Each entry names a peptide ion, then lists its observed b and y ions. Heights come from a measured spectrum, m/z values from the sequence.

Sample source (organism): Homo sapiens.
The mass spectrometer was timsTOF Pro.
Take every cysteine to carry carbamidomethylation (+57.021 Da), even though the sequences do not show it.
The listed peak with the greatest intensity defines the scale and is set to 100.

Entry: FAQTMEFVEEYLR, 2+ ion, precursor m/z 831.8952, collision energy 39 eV
288.2030 47 y2
448.2191 59 b4
579.2595 72 b5
580.3090 26 y4
708.3021 59 b6
709.3515 100 y5
808.4199 47 y6
855.3705 35 b7
955.4883 43 y7
1084.5310 86 y8
1215.5714 41 y9

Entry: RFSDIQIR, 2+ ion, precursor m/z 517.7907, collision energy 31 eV
288.2030 53 y2
304.1768 49 b2
391.2088 16 b3
416.2616 75 y3
506.2358 59 b4
529.3456 80 y4
619.3198 43 b5
644.3726 32 y5
731.4046 63 y6
747.3784 100 b6
860.4625 40 b7
878.4730 22 y7

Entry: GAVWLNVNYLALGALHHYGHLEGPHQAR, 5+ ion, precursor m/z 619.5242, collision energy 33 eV
454.2408 77 y8++
511.2736 60 y4
522.7703 100 y9++
608.3263 59 y5
632.8127 58 y11++
665.3478 51 y6
701.3422 59 y12++
740.4090 32 b7
794.3904 44 y7
826.4136 53 y14++
854.4519 56 b8
861.9322 56 y15++
890.4429 50 y16++
946.9850 97 y17++
982.5035 92 y18++
1044.5333 23 y9
1101.5548 17 y10
1264.6182 23 y11
1401.6770 7 y12